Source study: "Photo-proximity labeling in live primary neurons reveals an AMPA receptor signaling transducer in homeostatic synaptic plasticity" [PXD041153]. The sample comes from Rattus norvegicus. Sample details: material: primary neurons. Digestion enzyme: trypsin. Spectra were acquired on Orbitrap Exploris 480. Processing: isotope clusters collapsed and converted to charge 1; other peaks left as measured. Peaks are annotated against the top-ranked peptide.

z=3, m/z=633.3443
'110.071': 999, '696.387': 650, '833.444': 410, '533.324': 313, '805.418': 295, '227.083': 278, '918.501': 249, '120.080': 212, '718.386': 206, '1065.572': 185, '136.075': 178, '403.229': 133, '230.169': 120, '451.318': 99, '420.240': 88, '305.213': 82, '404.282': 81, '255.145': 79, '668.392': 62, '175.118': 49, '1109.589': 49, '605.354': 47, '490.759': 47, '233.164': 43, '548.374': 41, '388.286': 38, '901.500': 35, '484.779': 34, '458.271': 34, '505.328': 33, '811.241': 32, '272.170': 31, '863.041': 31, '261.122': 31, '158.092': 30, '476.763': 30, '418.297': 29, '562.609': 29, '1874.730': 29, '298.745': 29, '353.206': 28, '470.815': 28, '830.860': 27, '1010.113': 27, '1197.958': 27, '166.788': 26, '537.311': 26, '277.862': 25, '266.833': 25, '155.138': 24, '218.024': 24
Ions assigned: [(110.071, "imm H"), (120.080, "imm F"), (136.075, "imm Y"), (158.092, "y1-NH3"), (175.118, "y1"), (255.145, "y2-NH3"), (261.122, "int. PY"), (272.170, "y2"), (305.213, "intact tag"), (404.282, "b1"), (458.271, "y4"), (490.759, "b5++"), (505.328, "a2"), (533.324, "b2"), (668.392, "a3"), (696.387, "b3"), (718.386, "y6"), (805.418, "y7"), (833.444, "b4"), (918.501, "y8"), (1065.572, "y9")]
Best match: [TMTpro]-VEYHFLSPYVSPR
Certainty: 0.99
Error: +2.7 ppm
Cleavages seen: 10 of 12
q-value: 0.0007
Order taken from the database: P8-Y9, V10-S11